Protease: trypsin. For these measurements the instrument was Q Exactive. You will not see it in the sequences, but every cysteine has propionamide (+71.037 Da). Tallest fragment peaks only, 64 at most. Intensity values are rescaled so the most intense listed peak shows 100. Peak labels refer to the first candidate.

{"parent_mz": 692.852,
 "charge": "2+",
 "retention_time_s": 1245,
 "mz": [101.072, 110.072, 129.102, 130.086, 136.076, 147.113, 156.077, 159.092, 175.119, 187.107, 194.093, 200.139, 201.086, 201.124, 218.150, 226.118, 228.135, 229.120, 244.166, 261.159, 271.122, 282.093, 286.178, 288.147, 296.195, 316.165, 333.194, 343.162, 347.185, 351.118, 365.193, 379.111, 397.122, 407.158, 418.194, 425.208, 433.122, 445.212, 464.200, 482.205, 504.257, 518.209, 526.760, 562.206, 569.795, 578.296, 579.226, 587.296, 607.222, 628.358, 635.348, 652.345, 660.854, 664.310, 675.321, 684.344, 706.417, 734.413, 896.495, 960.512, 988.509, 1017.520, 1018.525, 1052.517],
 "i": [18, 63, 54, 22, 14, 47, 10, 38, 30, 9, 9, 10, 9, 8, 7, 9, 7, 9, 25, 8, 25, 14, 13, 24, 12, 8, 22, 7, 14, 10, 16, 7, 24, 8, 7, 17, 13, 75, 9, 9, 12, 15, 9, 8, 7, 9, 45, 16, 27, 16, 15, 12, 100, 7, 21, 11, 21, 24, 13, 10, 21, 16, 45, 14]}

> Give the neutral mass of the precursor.
1383.689 Da, which is the difference m/z − 1.00728 multiplied by 2.

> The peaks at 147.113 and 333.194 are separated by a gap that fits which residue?
Gap of 186.081 observed, consistent with residue mass 186.079 for tryptophan (W).

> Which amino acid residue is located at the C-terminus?
That is lysine (K).

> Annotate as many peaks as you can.
y1+ 147.113
y2+ 333.194
y4+ 504.257
b2+ 288.147
b3+ 425.208
b5+ 635.348
b6+ 734.413
b9+ 1052.517
b9++ 526.760
y1-H2O+ 129.102
y1-NH3+ 130.086
y2-NH3+ 316.165
y5-CH4SO+ 587.296
y8-CH4SO+ 896.495
b2-NH3+ 271.122
b9-CH4SO+ 988.509
a6+ 706.417
precursor-CH4SO++ 660.854
precursor-NH3++ 684.344
imm(H) 110.072
imm(W) 159.092

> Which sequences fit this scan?
MRHPLVM[Oxidation]GNWK, very high

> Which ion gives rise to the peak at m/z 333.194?
m/z 333.194 is due to y2+, that is, the last 2 residues (WK), charge 1+.

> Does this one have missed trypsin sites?
n = 1; after R2.

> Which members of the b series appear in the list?
b2, b3, b5, b6 and b9.

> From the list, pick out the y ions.
y1, y2 and y4.